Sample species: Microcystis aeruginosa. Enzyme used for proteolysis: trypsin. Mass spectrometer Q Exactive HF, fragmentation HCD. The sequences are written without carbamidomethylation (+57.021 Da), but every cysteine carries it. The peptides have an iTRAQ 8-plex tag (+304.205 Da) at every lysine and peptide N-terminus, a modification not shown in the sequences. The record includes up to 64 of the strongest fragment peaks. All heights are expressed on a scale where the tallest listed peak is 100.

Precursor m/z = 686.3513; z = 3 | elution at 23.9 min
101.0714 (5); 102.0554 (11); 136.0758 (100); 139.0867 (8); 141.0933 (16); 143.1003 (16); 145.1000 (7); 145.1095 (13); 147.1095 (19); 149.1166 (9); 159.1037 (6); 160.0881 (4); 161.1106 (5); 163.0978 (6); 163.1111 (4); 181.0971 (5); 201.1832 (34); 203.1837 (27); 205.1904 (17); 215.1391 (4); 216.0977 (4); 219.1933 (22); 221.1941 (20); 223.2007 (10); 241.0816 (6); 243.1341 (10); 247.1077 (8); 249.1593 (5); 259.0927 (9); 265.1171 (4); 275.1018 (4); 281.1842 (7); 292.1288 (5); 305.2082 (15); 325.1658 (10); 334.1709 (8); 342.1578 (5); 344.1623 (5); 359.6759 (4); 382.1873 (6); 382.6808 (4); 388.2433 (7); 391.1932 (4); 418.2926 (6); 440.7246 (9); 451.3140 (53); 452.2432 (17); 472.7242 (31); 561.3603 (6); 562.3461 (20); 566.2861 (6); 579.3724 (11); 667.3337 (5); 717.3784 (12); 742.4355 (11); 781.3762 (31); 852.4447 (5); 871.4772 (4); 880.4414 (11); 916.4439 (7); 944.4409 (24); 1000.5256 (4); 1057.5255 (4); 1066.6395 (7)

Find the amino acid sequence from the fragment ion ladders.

Taking the precursor at m/z 686.3513 with its charge of 3+, we get a neutral mass of 2056.032 Da.

The y series goes from the C-terminus, and its starting value is water plus a proton (19.018):
y1 451.3140: +432.2962 = K(+304.21)
y2 579.3724: +128.0584 = Q
y3 742.4355: +163.0631 = Y
y4 871.4772: +129.0417 = E
y5 1000.5256: +129.0484 = E
From the last y ion to the whole peptide (MH+): 1056.51 = an unresolved gap

The b ladder begins at 1.007 (a proton) and is read from the N-terminus:
b1 452.2432: +451.2359 = M(+15.99) with the terminal +304.21
b2 566.2861: +114.0429 = N
b3 667.3337: +101.0476 = T
b4 781.3762: +114.0425 = N
b5 944.4409: +163.0647 = Y
b6 1057.5255: +113.0846 = L/I

The peptide comes out as M(ox)NTNYLEEYQK, calculated mass 2056.040 Da. The mass differences alone cannot distinguish L from I.

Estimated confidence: 0.99
Ion assignments: imm. Q at 101.0714 | imm. E at 102.0554 | imm. Y at 136.0758 | cleaved tag at 305.2082 | int(NYL) at 391.1932 | y1 at 451.3140 | b1 at 452.2432 | y2-H2O at 561.3603 | y2-NH3 at 562.3461 | b2 at 566.2861 | y2 at 579.3724 | b3 at 667.3337 | b4-CH4SO at 717.3784 | y3 at 742.4355 | b4 at 781.3762 | y4 at 871.4772 | b5-CH4SO at 880.4414 | a5 at 916.4439 | b5 at 944.4409 | y5 at 1000.5256 | b6 at 1057.5255